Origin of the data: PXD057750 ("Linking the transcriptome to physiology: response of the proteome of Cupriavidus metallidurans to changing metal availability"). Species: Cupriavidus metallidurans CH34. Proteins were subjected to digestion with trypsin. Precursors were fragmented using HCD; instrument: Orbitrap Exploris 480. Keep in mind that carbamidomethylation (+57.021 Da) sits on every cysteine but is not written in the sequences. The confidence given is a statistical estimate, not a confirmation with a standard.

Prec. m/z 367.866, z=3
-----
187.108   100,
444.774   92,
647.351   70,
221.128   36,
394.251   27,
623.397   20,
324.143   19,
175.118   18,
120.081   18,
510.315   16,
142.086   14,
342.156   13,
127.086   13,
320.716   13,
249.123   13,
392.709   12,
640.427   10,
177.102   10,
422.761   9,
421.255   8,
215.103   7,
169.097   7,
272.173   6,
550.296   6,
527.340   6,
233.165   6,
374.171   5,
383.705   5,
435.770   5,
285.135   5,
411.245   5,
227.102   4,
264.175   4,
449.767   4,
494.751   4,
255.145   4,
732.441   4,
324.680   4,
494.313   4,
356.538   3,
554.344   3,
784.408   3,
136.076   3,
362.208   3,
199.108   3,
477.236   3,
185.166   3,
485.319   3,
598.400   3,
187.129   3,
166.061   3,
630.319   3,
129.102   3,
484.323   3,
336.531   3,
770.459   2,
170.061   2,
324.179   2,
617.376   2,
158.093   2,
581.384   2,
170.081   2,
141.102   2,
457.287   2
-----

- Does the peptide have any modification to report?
  No modifications to list.

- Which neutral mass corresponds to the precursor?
  It comes to 1100.576 Da, via (m/z − 1.00728) × 3.

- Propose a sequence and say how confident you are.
  LGFHPEFVR (firm)

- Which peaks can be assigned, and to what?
  y1 at 175.118; y3 at 421.255; y4 at 550.296; y5 at 647.351; y5 2+ at 324.179; y6 at 784.408; y6 2+ at 392.709; y8 2+ at 494.751; y1-NH3 at 158.093; y5-NH3 at 630.319; y6-H2O 2+ at 383.705; internal-GFH at 342.156; internal-PEF at 374.171; immonium F at 120.081